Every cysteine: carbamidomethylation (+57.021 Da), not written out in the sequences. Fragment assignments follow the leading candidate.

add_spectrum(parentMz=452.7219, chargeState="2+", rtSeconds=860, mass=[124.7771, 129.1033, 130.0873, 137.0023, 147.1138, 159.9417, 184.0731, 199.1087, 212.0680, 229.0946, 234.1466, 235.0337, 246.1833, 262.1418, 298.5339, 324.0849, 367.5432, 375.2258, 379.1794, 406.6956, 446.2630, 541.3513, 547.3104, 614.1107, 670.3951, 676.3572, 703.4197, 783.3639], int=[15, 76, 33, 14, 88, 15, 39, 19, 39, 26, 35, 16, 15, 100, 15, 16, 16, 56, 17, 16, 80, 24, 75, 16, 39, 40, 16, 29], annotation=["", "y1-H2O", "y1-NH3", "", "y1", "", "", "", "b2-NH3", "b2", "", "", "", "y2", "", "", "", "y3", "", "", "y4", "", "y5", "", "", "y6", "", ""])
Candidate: NNETAIDK [99%]
Modifications: none
Theoretical neutral mass: 903.4298 Da
Mass error: -0.6 ppm
Backbone bonds with an ion: 6 of 7
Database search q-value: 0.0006
Stretches of unproven order: none

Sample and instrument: Digestion of the proteins employed trypsin. Instrument used: Orbitrap Exploris 480. Fragmentation used: HCD.